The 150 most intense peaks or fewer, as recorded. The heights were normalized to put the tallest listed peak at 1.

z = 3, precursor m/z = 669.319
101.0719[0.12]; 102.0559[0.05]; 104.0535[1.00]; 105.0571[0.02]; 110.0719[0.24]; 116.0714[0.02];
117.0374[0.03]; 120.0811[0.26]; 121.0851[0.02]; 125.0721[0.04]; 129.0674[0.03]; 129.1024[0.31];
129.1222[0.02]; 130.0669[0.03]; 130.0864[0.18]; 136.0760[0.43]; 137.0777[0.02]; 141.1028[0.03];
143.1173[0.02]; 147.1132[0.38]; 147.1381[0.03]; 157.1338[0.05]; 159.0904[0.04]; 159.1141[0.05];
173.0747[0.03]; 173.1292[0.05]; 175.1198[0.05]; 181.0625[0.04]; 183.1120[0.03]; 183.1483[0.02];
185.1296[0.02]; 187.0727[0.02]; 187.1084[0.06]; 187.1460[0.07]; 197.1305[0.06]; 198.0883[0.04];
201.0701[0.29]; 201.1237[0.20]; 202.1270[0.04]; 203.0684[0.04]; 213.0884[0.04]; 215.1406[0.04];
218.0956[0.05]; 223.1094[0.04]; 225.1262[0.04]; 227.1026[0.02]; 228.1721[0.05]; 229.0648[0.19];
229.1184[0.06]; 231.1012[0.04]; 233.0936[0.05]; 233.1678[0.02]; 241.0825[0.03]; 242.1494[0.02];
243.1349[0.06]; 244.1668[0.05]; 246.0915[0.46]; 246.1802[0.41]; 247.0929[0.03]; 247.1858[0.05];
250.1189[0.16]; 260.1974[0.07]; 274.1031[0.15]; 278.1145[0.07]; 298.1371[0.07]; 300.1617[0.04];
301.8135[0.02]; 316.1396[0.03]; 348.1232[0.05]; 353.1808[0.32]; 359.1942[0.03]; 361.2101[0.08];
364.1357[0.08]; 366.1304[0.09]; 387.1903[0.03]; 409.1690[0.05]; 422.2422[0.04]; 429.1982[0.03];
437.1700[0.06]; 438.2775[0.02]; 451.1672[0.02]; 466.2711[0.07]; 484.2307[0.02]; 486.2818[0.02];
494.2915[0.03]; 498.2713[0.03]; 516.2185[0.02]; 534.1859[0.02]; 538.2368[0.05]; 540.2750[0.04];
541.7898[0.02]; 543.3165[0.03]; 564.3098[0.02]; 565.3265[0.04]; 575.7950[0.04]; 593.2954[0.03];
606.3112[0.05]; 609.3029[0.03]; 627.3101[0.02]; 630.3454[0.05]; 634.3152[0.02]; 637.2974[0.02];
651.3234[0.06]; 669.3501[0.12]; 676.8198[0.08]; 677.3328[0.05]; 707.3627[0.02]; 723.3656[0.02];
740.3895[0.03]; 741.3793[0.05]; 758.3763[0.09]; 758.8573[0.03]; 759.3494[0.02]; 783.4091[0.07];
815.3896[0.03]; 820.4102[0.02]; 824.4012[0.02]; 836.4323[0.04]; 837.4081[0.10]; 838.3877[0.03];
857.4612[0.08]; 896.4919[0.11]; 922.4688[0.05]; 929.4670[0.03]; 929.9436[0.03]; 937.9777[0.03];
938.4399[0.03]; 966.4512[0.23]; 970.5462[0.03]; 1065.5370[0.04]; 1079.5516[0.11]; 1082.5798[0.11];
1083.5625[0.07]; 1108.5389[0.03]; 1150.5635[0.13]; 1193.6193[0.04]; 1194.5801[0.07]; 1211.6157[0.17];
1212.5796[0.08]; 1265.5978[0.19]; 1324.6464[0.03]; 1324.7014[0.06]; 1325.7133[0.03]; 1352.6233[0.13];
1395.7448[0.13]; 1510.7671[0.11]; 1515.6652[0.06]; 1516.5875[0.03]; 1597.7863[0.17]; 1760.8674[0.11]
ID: MNYSDAIEWLREHDVK [0.99]
Calculated monoisotopic mass: 2004.9364 Da | Explained intensity: 53% | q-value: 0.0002 | Measured neutral mass: 2004.935 Da
Explained peaks: 104.0535 is immonium M, 246.0915 is b2, 136.0760 is immonium Y, 246.1802 is y2, 147.1132 is y1, 129.1024 is y1-H2O, 110.0719 is immonium H, 229.0648 is b2-NH3, 130.0864 is y1-NH3, 1211.6157 is y9, 1597.7863 is y13, 250.1189 is internal NY-CO, 274.1031 is internal SDA, 1395.7448 is y11, 1760.8674 is y14, 1082.5798 is y8, 896.4919 is y7, 1510.7671 is y12, 366.1304 is internal YSD, 361.2101 is y3, 783.4091 is y6, 278.1145 is internal NY, 1194.5801 is y9-NH3, 437.1700 is internal YSDA, 1324.7014 is y10, 243.1349 is internal IE, 102.0559 is immonium E, 218.0956 is a2, 228.1721 is y2-H2O, 157.1338 is internal AI-CO, 247.1858 is y2 M+1, 606.3112 is y9²⁺, 538.2368 is internal REHD, 1065.5370 is y8-NH3, 203.0684 is internal SD, 159.0904 is immonium W, 1193.6193 is y9-H2O, 215.1406 is internal IE-CO, 247.0929 is b2 M+1, 498.2713 is y4, 1325.7133 is y10 M+1, 609.3029 is y5-H2O, 387.1903 is internal SDAI, 429.1982 is internal DAIE, 137.0777 is immonium Y M+1, 187.0727 is internal DA, 105.0571 is immonium M M+1, 185.1296 is internal AI, 627.3101 is y5, 541.7898 is y8²⁺

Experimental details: The sample comes from Rattus norvegicus. Sample details: material: primary hippocampal neurons, immunoprecipitate; time: 10 days in vitro. Peptides were produced with trypsin as the protease. Spectrometer: Q Exactive HF-X. Peaks come from MaxQuant's processed lists, in which most multiply charged fragments are given as 1+.